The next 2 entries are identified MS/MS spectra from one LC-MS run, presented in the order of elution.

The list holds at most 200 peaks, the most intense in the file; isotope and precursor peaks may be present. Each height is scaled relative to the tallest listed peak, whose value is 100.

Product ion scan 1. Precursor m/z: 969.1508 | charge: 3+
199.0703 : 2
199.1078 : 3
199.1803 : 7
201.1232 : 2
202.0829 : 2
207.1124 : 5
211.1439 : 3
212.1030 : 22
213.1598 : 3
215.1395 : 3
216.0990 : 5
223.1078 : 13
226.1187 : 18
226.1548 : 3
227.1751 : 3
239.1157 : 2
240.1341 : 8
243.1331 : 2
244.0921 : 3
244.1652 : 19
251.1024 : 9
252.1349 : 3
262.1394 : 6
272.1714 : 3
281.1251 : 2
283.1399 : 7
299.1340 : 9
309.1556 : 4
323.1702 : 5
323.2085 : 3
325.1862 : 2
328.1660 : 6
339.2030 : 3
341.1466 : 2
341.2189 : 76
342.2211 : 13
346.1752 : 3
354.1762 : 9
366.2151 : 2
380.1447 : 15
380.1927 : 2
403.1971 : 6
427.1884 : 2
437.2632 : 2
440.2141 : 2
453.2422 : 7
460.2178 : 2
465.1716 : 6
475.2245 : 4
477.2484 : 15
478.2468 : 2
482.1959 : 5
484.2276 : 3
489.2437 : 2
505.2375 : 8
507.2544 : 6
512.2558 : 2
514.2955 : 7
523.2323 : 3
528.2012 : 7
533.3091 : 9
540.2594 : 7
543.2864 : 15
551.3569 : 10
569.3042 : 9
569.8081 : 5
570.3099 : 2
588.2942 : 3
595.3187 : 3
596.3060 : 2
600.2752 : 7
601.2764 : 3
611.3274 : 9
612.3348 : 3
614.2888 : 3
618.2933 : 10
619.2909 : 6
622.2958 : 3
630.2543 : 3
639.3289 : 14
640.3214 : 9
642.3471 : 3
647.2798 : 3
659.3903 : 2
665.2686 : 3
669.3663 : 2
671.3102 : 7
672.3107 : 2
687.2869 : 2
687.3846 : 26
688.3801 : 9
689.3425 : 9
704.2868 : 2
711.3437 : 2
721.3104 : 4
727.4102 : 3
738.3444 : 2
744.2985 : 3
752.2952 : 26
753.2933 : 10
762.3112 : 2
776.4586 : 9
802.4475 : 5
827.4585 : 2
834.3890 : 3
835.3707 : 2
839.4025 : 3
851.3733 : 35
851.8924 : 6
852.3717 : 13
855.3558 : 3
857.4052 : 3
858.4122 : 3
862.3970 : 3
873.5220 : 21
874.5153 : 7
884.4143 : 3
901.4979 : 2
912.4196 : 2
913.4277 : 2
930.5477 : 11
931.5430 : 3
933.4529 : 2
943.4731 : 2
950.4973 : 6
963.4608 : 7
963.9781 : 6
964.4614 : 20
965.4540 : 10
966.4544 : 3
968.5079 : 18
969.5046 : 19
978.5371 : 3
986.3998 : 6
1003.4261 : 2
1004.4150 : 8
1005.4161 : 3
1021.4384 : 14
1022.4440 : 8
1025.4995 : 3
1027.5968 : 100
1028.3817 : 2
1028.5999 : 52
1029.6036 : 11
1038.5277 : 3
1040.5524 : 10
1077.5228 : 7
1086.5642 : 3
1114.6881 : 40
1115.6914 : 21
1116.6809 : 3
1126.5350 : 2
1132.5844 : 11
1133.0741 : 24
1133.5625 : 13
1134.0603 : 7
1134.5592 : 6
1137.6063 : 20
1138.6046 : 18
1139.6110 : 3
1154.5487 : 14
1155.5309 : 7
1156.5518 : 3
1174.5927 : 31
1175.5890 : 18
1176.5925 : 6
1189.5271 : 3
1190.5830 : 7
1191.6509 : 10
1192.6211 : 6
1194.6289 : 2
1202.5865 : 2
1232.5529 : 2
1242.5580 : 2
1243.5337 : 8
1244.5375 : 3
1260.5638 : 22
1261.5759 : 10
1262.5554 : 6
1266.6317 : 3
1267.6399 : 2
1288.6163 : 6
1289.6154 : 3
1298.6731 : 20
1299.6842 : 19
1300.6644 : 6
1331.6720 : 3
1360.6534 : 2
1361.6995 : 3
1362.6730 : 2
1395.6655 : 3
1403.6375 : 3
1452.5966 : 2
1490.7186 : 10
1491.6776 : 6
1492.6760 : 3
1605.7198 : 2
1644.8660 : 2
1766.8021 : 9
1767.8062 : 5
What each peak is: y2 244.1652 | y3 341.2189 | y5 551.3569 | y7 776.4586 | y8 873.5220 | y8^2+ 437.2632 | y9 930.5477 | y10 1027.5968 | y10^2+ 514.2955 | y16 1644.8660 | b3 283.1399 | b6 647.2798 | b10 1021.4384 | b12 1189.5271 | b13 1260.5638 | b16 1605.7198 | y2-H2O 226.1548 | y3-H2O 323.2085 | y24-NH3^2+ 1202.5865 | b6-NH3 630.2543 | b8-NH3 744.2985 | b10-H2O 1003.4261 | b10-NH3 1004.4150 | b13-H2O 1242.5580 | b13-NH3 1243.5337 | internal GGP 212.1030 | internal PAA 240.1341 | internal PGP 252.1349 | internal PPQ 323.1702 | internal PTF-H2O 328.1660 | internal QPL 339.2030 | internal PTF 346.1752 | internal QPGP 380.1927 | internal YPAA 403.1971 | internal PGPPQ 477.2484 | internal PPQPL 533.3091 | internal PTFGSQ 618.2933 | y3 iso1 342.2211 | internal PTFGSQ iso1 619.2909 | y9 iso1 931.5430 | b10-NH3 iso1 1005.4161 | b10 iso1 1022.4440 | y10 iso1 1028.5999 | y10 iso2 1029.6036 | b13-NH3 iso1 1244.5375 | b13 iso1 1261.5759
Possible identities:
1) GPQSNYGGPYPAAPTFGSQPGPPQPLPPK picked at isotope +1, good, 90%
PTMs: none
Molecular formula: C134H194N34O39
Calculated mass: 2903.4242 Da
Intensity explained: 34%
Protein match: Protein transport protein Sec24C (SEC24C, P53992)
Taxon: Homo sapiens
Precursor neutral mass: 2904.431 Da (M+1 peak)

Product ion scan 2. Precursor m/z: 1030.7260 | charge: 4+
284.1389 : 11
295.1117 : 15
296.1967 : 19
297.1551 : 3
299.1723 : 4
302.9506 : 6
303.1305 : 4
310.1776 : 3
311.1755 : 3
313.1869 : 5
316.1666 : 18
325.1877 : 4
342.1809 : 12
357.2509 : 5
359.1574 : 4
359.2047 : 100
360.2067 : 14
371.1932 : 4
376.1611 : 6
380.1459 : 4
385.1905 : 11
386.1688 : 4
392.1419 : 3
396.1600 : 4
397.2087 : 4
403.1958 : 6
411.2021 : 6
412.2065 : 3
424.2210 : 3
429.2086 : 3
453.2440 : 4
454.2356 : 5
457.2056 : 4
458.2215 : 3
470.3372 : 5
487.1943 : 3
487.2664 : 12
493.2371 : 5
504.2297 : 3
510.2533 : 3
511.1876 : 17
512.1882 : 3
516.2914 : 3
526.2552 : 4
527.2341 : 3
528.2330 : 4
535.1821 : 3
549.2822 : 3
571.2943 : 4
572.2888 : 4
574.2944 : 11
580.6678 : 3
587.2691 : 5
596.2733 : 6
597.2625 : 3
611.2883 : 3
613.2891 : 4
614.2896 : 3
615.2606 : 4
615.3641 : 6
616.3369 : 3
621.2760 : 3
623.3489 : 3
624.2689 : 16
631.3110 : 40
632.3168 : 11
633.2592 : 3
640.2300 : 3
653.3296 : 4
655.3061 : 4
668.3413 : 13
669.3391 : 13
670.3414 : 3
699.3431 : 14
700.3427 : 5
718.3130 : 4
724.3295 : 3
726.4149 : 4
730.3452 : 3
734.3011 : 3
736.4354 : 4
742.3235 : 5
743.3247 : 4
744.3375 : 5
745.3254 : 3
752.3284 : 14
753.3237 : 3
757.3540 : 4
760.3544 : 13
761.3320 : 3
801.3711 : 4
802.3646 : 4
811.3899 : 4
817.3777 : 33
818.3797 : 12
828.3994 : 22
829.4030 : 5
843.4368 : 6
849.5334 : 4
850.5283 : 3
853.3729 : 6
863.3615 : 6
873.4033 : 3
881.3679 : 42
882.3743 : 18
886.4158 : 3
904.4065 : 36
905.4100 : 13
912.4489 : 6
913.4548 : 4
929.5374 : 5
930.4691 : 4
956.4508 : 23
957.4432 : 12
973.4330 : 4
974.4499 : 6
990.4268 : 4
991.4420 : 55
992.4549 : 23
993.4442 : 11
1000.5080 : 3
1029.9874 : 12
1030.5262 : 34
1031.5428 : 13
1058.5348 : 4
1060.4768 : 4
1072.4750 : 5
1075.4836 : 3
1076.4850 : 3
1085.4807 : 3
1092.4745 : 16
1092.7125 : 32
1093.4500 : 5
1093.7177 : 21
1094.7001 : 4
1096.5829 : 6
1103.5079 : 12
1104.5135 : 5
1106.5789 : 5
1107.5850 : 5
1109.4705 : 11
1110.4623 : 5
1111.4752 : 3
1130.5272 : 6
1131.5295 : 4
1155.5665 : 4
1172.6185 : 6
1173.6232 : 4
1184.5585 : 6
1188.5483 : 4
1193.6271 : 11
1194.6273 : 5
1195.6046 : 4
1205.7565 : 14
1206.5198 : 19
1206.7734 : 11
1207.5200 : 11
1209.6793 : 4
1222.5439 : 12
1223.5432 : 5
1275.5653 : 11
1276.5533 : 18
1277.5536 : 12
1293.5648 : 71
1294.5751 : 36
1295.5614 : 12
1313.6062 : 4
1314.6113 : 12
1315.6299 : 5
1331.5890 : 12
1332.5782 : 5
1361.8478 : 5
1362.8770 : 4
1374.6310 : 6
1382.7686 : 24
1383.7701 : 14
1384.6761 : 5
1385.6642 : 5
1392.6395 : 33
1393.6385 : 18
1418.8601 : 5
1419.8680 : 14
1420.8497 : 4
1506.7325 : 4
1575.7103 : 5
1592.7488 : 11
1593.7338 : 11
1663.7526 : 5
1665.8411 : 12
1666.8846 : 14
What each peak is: y3 359.2047 | y4 487.2664 | y5 574.2944 | y6 631.3110 | y6^2+ 316.1666 | y7 760.3544 | y8 817.3777 | y9 904.4065 | y10 991.4420 | y11 1092.4745 | y12 1206.5198 | y13 1293.5648 | y14 1392.6395 | y16 1592.7488 | b2 295.1117 | b3 396.1600 | b4 511.1876 | b5 624.2689 | b6 752.3284 | b7 881.3679 | b9 1109.4705 | b10 1222.5439 | y3-NH3 342.1809 | y9-H2O 886.4158 | y10-H2O 973.4330 | y11-NH3 1075.4836 | y13-H2O 1275.5653 | y13-NH3 1276.5533 | y14-H2O 1374.6310 | y16-NH3 1575.7103 | b7-H2O 863.3615 | a5 596.2733 | a6 724.3295 | a7 853.3729 | internal SNT 303.1305 | internal IQE 371.1932 | internal FGGN 376.1611 | internal YTD 380.1459 | internal QEQ 386.1688 | internal PFAS 403.1958 | internal AQEQ 457.2056 | internal TDIQ 458.2215 | internal PMLSAA 571.2943 | y3 iso1 360.2067 | b4 iso1 512.1882 | y6 iso1 632.3168 | y8 iso1 818.3797 | b7 iso1 882.3743 | y9 iso1 905.4100 | y11-NH3 iso1 1076.4850 | y12 iso1 1207.5200 | b10 iso1 1223.5432 | y13-NH3 iso1 1277.5536 | y13 iso1 1294.5751 | y14 iso1 1393.6385
Possible identities:
1) MYTDIQEPMLSAAQEQFGGNPFASLVSNTSSGEGSQPSR picked at isotope +1, good, 85%
2) another sequence or form, speculative, 15%
PTMs: none
Molecular formula: C174H268N48O64S2
Calculated mass: 4117.8633 Da
Intensity explained: 50%
Protein match: Ubiquilin-1 (UBQLN1, Q9UMX0)
Taxon: Homo sapiens
Precursor neutral mass: 4118.875 Da (M+1 peak)

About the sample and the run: Sampled organism(s): Homo sapiens. The sample: material: cell line; strain: HEYA8. Cleaved with trypsin. Ion dissociation was performed by HCD.